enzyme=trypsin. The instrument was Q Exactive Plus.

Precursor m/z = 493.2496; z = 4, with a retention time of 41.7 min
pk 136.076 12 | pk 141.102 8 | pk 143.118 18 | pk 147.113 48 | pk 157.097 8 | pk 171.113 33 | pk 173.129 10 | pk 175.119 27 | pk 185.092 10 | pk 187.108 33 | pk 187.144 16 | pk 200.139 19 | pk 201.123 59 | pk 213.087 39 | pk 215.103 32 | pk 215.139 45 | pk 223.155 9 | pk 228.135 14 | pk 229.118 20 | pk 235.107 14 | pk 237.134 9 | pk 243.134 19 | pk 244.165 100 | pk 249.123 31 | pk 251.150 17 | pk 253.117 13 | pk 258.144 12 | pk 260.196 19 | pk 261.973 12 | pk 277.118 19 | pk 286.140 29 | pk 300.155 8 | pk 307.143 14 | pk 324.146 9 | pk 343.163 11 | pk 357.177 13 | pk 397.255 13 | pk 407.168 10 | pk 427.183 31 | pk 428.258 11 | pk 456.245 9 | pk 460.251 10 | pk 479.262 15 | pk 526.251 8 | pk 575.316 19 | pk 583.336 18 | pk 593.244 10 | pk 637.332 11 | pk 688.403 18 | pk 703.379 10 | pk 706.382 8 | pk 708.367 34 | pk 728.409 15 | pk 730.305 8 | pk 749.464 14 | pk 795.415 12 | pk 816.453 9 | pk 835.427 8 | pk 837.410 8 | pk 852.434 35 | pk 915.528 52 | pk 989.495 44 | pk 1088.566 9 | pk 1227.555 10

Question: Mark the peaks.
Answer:
147.113,y1 +K
260.196,y2 +L
397.255,y3 +H
583.336,y4 +W
795.415,y6 +PD
852.434,y7 +G
989.495,y8 +H
1088.566,y9 +V
215.103,b2 +VD
456.245,b5 +IGA
187.108,a2
286.140,int(DIG)
357.177,int(DIGA)
407.168,int(HGPD)
427.183,int(PDVD)
526.251,int(PDVDV)

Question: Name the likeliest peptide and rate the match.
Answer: VDIGAPDVDVHGPDWHLK
Estimated confidence: very high, 99%

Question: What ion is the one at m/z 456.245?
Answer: The peak at m/z 456.245 is b5: the first 5 residues (VDIGA), charge 1+.

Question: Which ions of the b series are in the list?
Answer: b2 and b5.